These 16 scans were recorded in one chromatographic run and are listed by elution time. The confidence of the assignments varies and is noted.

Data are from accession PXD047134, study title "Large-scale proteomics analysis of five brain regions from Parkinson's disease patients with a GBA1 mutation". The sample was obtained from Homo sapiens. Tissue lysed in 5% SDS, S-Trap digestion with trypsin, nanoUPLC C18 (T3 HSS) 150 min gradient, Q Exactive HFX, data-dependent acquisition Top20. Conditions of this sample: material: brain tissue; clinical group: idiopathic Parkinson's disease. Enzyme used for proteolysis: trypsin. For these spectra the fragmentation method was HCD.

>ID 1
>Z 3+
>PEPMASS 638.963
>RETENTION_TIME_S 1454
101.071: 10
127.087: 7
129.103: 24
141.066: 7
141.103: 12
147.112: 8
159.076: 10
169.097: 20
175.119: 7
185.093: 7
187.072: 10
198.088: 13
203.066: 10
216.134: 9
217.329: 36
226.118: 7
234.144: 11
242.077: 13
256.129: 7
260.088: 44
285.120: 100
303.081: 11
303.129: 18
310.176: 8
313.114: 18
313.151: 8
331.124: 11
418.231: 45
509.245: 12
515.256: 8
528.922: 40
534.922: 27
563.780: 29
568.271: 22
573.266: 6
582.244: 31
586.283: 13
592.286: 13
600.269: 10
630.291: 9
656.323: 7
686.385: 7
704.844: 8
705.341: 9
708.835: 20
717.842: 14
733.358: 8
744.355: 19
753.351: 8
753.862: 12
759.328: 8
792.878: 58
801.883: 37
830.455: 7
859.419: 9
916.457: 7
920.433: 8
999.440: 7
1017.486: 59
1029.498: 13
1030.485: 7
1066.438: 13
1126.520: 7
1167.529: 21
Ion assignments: no ion series assigned
Peptide candidates: no peptide assigned

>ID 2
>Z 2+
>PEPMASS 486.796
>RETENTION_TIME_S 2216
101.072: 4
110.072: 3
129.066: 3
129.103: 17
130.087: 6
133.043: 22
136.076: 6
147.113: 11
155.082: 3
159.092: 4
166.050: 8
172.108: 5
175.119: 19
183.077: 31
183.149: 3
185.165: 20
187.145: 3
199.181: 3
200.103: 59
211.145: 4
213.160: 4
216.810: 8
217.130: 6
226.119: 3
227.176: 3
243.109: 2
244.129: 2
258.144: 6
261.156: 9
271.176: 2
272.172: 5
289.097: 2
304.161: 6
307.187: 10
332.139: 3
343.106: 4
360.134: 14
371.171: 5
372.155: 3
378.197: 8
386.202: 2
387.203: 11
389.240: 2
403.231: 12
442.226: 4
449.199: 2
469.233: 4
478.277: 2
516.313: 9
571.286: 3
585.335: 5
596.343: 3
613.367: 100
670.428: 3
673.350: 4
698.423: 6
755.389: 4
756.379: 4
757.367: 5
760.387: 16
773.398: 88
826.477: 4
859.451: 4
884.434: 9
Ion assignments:
  101.072 imm(Q)
  129.103 y1-H2O+
  130.087 y1-NH3+
  147.113 y1+
  258.144 y2-NH3+
  478.277 parent-NH3++
  516.313 y4+
  585.335 b5+
  670.428 a6+
  698.423 b6+
  826.477 b7+
Peptide candidates:
- KQSIQLQK (0.45)

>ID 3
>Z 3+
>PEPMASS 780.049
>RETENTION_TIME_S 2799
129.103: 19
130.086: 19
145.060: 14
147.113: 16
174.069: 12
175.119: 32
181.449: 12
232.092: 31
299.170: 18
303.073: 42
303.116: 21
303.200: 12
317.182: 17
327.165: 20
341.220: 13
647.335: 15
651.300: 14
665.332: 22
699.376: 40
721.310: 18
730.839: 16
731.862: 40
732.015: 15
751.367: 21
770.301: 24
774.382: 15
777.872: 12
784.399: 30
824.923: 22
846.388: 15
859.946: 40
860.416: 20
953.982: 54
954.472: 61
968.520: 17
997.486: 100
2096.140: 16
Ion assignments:
  129.103 y1-H2O+
  130.086 y1-NH3+
  145.060 b2+
  147.113 y1+
  232.092 b3+
  303.200 y3+
  327.165 b4-H2O+
  647.335 y7+
  774.382 parent-NH3+++
  777.872 b18++
  784.399 y8+
  846.388 b19++
  859.946 y19++
  953.982 y21++
  968.520 y10+
  997.486 y22++
Peptide candidates:
- SGSISGMAGGR[Methyl]GSGGHALHAGSEGVK (0.35)

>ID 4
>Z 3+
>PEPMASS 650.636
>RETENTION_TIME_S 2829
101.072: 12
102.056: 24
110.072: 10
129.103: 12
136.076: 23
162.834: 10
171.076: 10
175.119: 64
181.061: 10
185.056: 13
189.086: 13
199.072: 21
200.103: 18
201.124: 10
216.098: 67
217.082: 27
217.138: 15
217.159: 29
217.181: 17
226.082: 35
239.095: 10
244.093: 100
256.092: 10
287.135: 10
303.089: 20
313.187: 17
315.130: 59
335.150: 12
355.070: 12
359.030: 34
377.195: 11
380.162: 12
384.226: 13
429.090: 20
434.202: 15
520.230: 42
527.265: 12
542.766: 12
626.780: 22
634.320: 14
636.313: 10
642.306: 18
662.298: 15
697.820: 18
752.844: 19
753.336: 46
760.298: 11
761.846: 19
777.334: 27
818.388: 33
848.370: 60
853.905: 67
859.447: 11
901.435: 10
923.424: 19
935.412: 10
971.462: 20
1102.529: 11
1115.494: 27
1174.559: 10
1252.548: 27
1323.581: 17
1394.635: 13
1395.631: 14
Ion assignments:
  101.072 imm(Q)
  102.056 imm(E)
  110.072 imm(H)
  175.119 y1+
  200.103 int(QA)
  216.098 a2+
  226.082 b2-H2O+
  244.093 b2+
  287.135 a3+
  313.187 int(AIQ)
  315.130 b3+
  335.150 y2+
  380.162 y6-H2O++
  384.226 int(AIQA)
  520.230 y4+
  542.766 b11-H2O++
  626.780 y11++
  642.306 b13-H2O++
  662.298 y12++
  697.820 y13++
  752.844 y14-H2O++
  753.336 y14-NH3++
  760.298 y6-NH3+
  761.846 y14++
  777.334 y6+
  818.388 y15++
  848.370 y7+
  853.905 y16++
  1102.529 b11+
  1115.494 y10+
  1252.548 y11+
  1323.581 y12+
  1394.635 y13+
  1395.631 y13+ iso1
Peptide candidates:
- NEAIQAAHD[Dehydrated]AVAQEGQC[Carbamidomethyl]R (0.85)
Mods: dehydration on D9 and carbamidomethylation on C17 | Monoisotopic mass: 1948.8810 Da

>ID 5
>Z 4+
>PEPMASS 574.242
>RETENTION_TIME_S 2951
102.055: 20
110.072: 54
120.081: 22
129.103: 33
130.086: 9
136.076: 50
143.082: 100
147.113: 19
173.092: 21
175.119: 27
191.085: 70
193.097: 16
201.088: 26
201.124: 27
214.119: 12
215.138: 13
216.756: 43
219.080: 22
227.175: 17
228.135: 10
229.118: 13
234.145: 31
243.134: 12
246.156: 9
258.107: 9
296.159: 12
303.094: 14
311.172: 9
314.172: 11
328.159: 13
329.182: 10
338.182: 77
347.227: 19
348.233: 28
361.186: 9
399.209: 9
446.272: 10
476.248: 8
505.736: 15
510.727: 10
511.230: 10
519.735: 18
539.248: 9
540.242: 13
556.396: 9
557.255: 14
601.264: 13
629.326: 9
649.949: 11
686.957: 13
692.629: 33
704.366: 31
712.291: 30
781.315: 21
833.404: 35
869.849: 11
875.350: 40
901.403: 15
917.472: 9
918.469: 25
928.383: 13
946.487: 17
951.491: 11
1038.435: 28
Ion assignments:
  102.055 imm(E)
  110.072 imm(H)
  136.076 imm(Y)
  175.119 y1+
  191.085 a2+
  219.080 b2+
  338.182 y2+
  540.242 y4+
  692.629 y18+++
  712.291 y6+
  875.350 y7+
Peptide candidates:
- SMESN[Deamidated]GRPASTHYYGDSDYR (0.90)
Mods: deamidation on N5 | Monoisotopic mass: 2292.9342 Da

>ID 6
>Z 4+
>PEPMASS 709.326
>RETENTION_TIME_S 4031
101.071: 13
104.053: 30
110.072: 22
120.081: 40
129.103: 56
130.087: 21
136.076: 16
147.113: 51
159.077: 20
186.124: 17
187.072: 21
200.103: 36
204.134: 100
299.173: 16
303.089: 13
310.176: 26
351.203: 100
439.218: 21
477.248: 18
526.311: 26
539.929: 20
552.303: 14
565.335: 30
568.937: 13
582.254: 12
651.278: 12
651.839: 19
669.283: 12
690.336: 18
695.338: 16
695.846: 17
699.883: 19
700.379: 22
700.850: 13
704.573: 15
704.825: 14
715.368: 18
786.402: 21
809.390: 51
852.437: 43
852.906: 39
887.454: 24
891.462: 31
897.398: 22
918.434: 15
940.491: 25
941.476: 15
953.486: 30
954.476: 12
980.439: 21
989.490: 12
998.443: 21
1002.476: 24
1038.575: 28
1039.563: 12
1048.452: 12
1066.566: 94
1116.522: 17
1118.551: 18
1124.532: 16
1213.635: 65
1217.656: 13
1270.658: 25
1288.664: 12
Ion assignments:
  101.071 imm(Q)
  104.053 imm(M)
  110.072 imm(H)
  120.081 imm(F)
  129.103 y1-H2O+
  130.087 y1-NH3+
  147.113 y1+
  186.124 y2-H2O+
  204.134 y2+
  539.929 y14+++
  568.937 y15+++
  582.254 b5+
  651.278 b6-H2O+
  669.283 b6+
  695.338 y12++
  695.846 y12++ iso1
  704.573 parent-H2O++++
  704.825 parent-NH3++++
  809.390 y14++
  852.906 y15++
  897.398 b8+
  918.434 y16++
  980.439 b9-H2O+
  998.443 b9+
  1124.532 y10+
Peptide candidates:
- ESVHESIDTMSPMHKN[Deamidated]GDKEFQTGK picked at isotope +1 (0.85)
Mods: deamidation on N16 | Monoisotopic mass: 2832.2695 Da

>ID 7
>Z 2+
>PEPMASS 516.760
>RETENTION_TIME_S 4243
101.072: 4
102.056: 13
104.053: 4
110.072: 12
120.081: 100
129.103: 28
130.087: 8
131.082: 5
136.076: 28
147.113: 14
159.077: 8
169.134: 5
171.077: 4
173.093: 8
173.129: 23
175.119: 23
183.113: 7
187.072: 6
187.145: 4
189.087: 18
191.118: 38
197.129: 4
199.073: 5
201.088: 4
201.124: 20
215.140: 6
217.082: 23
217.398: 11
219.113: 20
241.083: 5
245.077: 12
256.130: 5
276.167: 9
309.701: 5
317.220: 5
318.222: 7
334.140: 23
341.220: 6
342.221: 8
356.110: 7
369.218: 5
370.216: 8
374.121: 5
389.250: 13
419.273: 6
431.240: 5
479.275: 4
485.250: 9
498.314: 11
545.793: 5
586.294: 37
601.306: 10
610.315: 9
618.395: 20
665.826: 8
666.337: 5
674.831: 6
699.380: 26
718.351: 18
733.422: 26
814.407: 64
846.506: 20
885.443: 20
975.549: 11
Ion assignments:
  120.081 imm(F)
  159.077 int(AD-CO)
  171.077 int(TD[Dehydrated]-CO)
  175.119 y1+
  187.072 int(AD)
  187.145 int(LT-CO)
  191.118 a2+
  197.129 int(LT-H2O)
  199.073 int(TD[Dehydrated])
  215.140 int(LT)
  219.113 b2+
  334.140 b3+
  485.250 y5+
  586.294 y6+
  699.380 y7+
  814.407 y8+
  885.443 y9+
Peptide candidates:
- FADLTD[Dehydrated]AAAR (0.60)

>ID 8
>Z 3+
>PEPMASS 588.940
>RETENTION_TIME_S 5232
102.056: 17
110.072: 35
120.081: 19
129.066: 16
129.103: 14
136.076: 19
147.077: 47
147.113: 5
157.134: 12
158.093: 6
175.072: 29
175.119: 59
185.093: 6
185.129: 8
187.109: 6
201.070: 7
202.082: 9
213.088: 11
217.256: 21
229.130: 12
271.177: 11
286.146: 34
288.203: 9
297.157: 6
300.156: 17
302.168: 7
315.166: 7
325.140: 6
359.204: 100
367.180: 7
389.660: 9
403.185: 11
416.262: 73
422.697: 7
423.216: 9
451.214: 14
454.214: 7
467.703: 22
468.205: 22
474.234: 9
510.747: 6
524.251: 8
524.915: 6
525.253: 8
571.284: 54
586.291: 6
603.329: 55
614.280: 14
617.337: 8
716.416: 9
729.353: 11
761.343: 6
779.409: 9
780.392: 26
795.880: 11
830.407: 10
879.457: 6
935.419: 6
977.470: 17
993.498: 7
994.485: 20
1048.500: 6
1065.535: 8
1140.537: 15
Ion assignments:
  110.072 imm(H)
  120.081 imm(F)
  136.076 imm(Y)
  147.077 a2+
  158.093 y1-NH3+
  175.072 b2+
  175.119 y1+
  185.093 int(SP)
  201.070 int(PC)
  213.088 int(PD)
  286.146 y5++
  359.204 y3+
  451.214 int(PCIH)
  468.205 b8++
  474.234 y4+
  571.284 y5+
  614.280 int(PCIHY)
  729.353 y7+
  761.343 int(PCIHYF)
  795.880 y14++
  830.407 y8+
  977.470 y9+
  1140.537 y10+
Peptide candidates:
- SSPCIHYFTGTPDPSR (0.99)
Mods: none | Monoisotopic mass: 1763.7937 Da

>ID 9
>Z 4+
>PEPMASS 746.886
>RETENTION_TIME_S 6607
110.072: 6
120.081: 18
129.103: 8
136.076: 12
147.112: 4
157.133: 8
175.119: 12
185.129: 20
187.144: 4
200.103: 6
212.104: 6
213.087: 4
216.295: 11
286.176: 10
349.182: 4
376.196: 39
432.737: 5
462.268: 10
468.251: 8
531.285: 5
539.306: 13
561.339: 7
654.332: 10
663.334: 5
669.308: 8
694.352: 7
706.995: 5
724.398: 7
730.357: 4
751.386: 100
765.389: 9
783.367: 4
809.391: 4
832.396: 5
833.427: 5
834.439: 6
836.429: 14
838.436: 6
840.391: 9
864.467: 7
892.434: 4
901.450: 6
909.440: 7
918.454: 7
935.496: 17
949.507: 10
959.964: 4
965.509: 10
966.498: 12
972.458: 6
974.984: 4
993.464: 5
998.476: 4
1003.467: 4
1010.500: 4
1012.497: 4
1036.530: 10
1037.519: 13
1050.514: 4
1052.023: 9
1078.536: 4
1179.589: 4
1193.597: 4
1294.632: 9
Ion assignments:
  110.072 imm(H)
  120.081 imm(F)
  136.076 imm(Y)
  157.133 a2+
  175.119 y1+
  185.129 b2+
  213.087 int(PN[Deamidated])
  286.176 b3+
  376.196 y6++
  432.737 y7++
  539.306 y4+
  654.332 y5+
  751.386 y6+
  864.467 y7+
  892.434 b16-H2O++
  901.450 b16++
  965.509 y8+
  974.984 b17++
  998.476 b9+
  1010.500 b18++
  1052.023 b19-H2O++
Peptide candidates:
- LATPEDKQDIDKQYVGFATLPN[Deamidated]QVHR (0.90)
Mods: deamidation on N22 | Monoisotopic mass: 2983.5039 Da

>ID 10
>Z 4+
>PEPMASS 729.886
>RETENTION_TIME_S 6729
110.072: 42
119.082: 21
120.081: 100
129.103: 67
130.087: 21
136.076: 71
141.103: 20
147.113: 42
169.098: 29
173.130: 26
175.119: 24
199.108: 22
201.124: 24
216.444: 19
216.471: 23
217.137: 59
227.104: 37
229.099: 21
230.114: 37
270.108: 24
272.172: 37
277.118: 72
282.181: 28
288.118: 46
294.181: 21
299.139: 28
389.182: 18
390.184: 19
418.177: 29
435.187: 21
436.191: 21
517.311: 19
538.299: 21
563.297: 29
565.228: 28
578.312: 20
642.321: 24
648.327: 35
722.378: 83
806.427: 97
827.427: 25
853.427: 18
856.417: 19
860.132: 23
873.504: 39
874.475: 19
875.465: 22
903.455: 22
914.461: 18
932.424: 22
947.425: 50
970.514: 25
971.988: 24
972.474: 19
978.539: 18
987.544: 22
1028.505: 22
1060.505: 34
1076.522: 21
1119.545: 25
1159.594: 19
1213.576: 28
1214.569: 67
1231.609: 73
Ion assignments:
  129.103 y1-H2O+
  130.087 y1-NH3+
  147.113 y1+
  538.299 b10++
  722.378 y14++
  806.427 y16++
  827.427 y24+++
  875.465 y9+
  978.539 b9+
  1119.545 y11+
Peptide candidates:
- IPEPVKN[Deamidated]QAPMVPAPVKDEGPMVSASVK (0.65)
- IPEPVKNQ[Deamidated]APMVPAPVKDEGPMVSASVK (0.15)

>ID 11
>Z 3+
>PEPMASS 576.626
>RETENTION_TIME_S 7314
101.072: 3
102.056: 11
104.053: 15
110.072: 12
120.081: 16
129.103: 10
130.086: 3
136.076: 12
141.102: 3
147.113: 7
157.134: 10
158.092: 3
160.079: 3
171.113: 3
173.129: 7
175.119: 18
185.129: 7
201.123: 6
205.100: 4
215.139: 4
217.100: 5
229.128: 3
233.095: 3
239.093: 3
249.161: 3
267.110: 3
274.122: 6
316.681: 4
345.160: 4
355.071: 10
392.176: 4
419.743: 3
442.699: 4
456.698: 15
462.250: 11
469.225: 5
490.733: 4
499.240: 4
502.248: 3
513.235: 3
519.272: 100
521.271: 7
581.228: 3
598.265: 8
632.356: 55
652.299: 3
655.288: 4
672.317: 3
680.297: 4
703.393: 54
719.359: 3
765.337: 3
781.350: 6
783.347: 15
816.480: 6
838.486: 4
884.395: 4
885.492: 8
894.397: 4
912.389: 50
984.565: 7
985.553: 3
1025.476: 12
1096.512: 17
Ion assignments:
  101.072 imm(Q)
  102.056 imm(E)
  104.053 imm(M)
  110.072 imm(H)
  157.134 int(LA-CO)
  158.092 y1-NH3+
  171.113 int(LG)
  173.129 int(TV-CO)
  175.119 y1+
  185.129 int(LA)
  201.123 int(TV)
  205.100 a2+
  217.100 int(CL)
  229.128 y2-NH3+
  233.095 b2+
  267.110 int(HE)
  274.122 int(LGC)
  316.681 y6++
  345.160 int(ALGC)
  392.176 b7++
  456.698 b8++
  462.250 y4+
  469.225 b4+
  502.248 y5-NH3+
  513.235 b9++
  519.272 y5+
  598.265 b5+
  632.356 y6+
  655.288 b6+
  703.393 y7+
  765.337 b7-H2O+
  783.347 b7+
  816.480 y8+
  884.395 a8+
  912.389 b8+
  1025.476 b9+
  1096.512 b10+
Peptide candidates:
- MTVHEGQELALGCLAR (0.99)
Mods: none | Monoisotopic mass: 1726.8495 Da

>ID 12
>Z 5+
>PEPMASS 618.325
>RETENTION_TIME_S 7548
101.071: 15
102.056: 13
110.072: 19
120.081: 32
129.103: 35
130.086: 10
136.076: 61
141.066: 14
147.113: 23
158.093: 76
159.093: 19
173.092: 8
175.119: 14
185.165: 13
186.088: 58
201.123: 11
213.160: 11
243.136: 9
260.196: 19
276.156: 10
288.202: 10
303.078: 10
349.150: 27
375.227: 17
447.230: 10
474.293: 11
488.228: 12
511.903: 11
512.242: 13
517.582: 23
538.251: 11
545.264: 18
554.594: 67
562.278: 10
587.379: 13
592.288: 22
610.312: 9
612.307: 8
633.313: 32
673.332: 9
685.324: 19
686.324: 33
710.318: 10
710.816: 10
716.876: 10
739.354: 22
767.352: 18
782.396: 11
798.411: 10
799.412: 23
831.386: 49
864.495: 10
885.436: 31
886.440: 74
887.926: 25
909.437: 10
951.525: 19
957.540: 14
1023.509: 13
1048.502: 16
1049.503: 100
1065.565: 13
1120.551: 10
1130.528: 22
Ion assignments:
  101.071 imm(Q)
  102.056 imm(E)
  110.072 imm(H)
  129.103 y1-H2O+
  130.086 y1-NH3+
  147.113 y1+
  260.196 y2+
  375.227 y3+
  474.293 y4+
  488.228 b14+++
  511.903 b15+++
  512.242 b15+++ iso1
  554.594 b16+++
  587.379 y5+
  592.288 b17+++
  767.352 b15++
  831.386 b16++
  887.926 b17++
  957.540 y8+
Peptide candidates:
- KNPPSARN[Deamidated]GGHETDAQILELNQQLVDLK picked at isotope +1 (0.70)
- KN[Deamidated]PPSARNGGHETDAQILELNQQLVDLK picked at isotope +1 (0.15)

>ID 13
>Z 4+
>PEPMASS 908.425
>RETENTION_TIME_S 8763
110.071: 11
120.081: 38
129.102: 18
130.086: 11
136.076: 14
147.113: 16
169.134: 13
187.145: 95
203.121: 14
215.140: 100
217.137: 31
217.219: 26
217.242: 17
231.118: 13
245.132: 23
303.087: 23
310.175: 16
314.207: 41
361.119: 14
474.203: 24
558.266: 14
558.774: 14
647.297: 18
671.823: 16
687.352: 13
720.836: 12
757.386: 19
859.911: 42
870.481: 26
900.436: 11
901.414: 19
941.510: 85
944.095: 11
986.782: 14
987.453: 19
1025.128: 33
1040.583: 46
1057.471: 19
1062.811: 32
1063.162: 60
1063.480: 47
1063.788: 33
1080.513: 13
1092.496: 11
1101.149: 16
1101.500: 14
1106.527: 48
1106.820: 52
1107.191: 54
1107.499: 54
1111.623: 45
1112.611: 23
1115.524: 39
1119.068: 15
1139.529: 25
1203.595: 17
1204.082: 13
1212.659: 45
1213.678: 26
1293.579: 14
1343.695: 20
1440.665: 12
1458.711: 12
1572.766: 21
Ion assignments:
  110.071 imm(H)
  129.102 y1-H2O+
  130.086 y1-NH3+
  147.113 y1+
  187.145 a2+
  215.140 b2+
  314.207 b3+
  671.823 y11++
  720.836 y12-NH3++
  986.782 y25+++
  1025.128 y26+++
  1062.811 y27+++
  1092.496 y9+
  1139.529 y29+++
  1440.665 y12-NH3+
Peptide candidates:
- TLVMLDEQGEQLDRVEEGMN[Deamidated]HINQDMKEAEK (0.65)
- TLVMLDEQGEQ[Deamidated]LDRVEEGMNHINQDMKEAEK (0.10)
- TLVMLDEQ[Deamidated]GEQLDRVEEGMNHINQDMKEAEK (0.10)

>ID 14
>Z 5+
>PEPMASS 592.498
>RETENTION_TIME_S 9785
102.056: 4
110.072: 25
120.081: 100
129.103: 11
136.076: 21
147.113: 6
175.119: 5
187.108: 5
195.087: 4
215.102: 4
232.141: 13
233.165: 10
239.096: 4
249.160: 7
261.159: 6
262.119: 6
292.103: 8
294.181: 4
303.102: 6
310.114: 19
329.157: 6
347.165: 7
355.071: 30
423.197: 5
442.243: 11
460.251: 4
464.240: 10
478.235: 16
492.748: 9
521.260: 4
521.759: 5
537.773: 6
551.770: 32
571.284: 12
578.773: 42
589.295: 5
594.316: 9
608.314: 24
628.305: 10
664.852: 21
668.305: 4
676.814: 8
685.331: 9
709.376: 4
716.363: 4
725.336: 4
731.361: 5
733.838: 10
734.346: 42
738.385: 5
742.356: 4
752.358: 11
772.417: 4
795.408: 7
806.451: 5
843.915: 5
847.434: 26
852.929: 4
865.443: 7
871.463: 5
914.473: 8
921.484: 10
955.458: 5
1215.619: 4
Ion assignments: no ion series assigned
Peptide candidates: not identified

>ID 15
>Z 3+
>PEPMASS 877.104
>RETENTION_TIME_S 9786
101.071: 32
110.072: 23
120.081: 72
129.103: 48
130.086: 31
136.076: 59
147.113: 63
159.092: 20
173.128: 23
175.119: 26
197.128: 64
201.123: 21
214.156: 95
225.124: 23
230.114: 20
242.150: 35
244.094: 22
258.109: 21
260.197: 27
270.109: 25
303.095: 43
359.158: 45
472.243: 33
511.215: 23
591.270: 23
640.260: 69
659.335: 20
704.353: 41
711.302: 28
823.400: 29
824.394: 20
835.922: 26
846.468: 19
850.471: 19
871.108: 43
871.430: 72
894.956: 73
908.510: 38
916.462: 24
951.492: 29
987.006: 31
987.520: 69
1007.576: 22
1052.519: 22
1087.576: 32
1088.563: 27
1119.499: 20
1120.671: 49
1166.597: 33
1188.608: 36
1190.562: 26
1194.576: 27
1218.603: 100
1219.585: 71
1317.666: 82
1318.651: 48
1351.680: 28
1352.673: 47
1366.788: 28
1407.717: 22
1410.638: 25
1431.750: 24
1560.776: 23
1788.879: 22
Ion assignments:
  101.071 a1+
  110.072 imm(H)
  129.103 y1-H2O+
  130.086 y1-NH3+
  136.076 imm(Y)
  147.113 y1+
  214.156 a2+
  225.124 b2-NH3+
  230.114 int(TQ)
  242.150 b2+
  244.094 int(NE)
  258.109 int(QE)
  260.197 y2+
  359.158 int(TQE)
  472.243 int(ITQE)
  511.215 b5-NH3+
  640.260 b6-NH3+
  659.335 y12++
  711.302 b7-NH3+
  823.400 b8-H2O+
  824.394 b8-NH3+
  835.922 y15-NH3++
  850.471 y7+
  871.108 parent-H2O+++
  871.430 parent-NH3+++
  894.956 y16++
  951.492 y17++
  987.006 y18++
  987.520 y8+
  1052.519 b10-H2O+
  1194.576 y22++
  1218.603 y11+
  1317.666 y12+
  1788.879 y16+
Peptide candidates:
- QLGDNEAITQEIVGCAHLENYALK (0.90)
Mods: none | Monoisotopic mass: 2628.2854 Da

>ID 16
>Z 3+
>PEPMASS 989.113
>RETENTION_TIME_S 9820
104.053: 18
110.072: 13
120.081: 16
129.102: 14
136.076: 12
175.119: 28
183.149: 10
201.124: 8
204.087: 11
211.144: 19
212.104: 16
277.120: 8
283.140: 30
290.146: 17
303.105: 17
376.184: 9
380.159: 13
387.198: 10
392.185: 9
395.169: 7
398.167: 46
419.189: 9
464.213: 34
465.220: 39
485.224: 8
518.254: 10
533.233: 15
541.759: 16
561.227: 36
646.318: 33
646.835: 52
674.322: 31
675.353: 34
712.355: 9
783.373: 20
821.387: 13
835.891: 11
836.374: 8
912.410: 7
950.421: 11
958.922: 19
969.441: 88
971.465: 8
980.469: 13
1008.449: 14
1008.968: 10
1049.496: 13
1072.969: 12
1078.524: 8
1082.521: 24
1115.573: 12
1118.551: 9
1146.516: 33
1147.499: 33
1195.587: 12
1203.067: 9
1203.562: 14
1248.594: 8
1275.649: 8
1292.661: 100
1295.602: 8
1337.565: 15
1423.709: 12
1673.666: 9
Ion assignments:
  104.053 imm(M)
  110.072 imm(H)
  120.081 imm(F)
  136.076 imm(Y)
  175.119 y1+
  183.149 int(PL-CO)
  211.144 int(PL)
  277.120 int(FE)
  283.140 b3+
  290.146 y2+
  380.159 b4-H2O+
  392.185 y6++
  395.169 int(EHQ)
  398.167 b4+
  419.189 y3+
  464.213 int(GKDY)
  485.224 y8++
  518.254 y4+
  533.233 a5+
  541.759 y9++
  561.227 b5+
  646.318 y5+
  646.835 y11++
  674.322 b6+
  712.355 y12++
  783.373 y6+
  821.387 b7+
  835.891 y14++
  912.410 y7+
  950.421 b8+
  958.922 y16++
  969.441 y8+
  1008.449 y17++
  1049.496 b9+
  1072.969 y18++
  1082.521 y9+
  1146.516 y19++
  1195.587 y10+
  1203.067 y20++
  1203.562 y20++ iso1
  1275.649 y11-NH3+
  1292.661 y11+
  1423.709 y12+
  1673.666 b14+
Peptide candidates:
- D[Dehydrated]GKDYIFEVMDC[Carbamidomethyl]SMPLIGEHQVEDR (0.50)
- DGKD[Dehydrated]YIFEVMDC[Carbamidomethyl]SMPLIGEHQVEDR (0.35)